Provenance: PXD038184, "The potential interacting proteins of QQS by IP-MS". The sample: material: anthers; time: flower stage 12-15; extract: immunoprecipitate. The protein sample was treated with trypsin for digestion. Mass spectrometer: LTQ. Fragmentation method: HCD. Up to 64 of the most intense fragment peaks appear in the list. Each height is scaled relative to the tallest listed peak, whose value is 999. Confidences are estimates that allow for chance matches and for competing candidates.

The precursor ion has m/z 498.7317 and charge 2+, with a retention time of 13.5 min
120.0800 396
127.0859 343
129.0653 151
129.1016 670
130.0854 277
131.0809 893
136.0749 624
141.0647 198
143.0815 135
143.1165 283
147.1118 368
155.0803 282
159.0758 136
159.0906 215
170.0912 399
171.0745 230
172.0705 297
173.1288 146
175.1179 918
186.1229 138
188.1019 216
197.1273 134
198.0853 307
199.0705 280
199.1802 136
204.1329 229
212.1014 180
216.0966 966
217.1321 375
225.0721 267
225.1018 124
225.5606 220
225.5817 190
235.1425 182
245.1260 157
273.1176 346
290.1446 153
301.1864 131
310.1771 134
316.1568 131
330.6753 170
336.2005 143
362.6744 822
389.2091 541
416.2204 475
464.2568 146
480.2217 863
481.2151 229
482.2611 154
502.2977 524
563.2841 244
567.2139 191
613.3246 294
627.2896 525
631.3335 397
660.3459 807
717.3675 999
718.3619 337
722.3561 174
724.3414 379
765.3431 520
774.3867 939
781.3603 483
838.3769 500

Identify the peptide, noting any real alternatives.
  (cam)-TGGPFGTM(ox)R (prob. 0.90)

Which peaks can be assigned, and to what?
120.0800 = immonium F, 131.0809 = a1, 159.0758 = b1, 175.1179 = y1, 188.1019 = a2, 198.0853 = b2-H2O, 212.1014 = int. GGP, 216.0966 = b2, 245.1260 = a3, 273.1176 = b3, 330.6753 = y6-CH4SO²⁺, 362.6744 = y6²⁺, 416.2204 = y4-CH4SO, 480.2217 = y4, 627.2896 = y5, 660.3459 = y6-CH4SO, 717.3675 = y7-CH4SO, 724.3414 = y6, 774.3867 = y8-CH4SO, 781.3603 = y7, 838.3769 = y8

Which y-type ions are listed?
y1, y4, y5, y6, y7 and y8.

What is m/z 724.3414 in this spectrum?
The signal at m/z 724.3414 is annotated y6: the last 6 residues (PFGTMR), charge 1+.

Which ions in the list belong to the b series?
b1, b2 and b3.